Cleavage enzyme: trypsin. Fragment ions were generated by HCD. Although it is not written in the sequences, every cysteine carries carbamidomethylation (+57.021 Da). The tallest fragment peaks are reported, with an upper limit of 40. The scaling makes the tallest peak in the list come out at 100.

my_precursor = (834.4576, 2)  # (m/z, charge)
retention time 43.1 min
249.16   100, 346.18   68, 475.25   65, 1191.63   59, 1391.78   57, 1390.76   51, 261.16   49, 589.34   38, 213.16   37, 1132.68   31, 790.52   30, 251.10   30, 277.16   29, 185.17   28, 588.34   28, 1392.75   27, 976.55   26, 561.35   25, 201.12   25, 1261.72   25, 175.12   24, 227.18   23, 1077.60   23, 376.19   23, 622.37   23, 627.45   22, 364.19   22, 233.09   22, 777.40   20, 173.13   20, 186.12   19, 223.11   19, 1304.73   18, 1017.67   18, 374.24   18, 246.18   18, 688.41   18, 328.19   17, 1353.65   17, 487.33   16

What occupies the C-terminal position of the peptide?
It is lysine (K).

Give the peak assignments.
261.16 (y2 +NK), 374.24 (y3 +I), 487.33 (y4 +L), 976.55 (y8), 1077.60 (y9 +T), 1191.63 (y10 +N), 1304.73 (y11 +L), 251.10 (b2 +YS), 364.19 (b3 +L), 233.09 (b2-H2O), 346.18 (b3-H2O), 1390.76 (b12-NH3), 223.11 (a2), 328.19 (internal DVL)

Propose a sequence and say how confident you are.
YSLLNTFQDVLINK
Estimated confidence: 99%
Close rivals: n/a

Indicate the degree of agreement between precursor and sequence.
theoretical_mz=834.4538; error=+4.6 ppm.

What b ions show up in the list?
b2 and b3.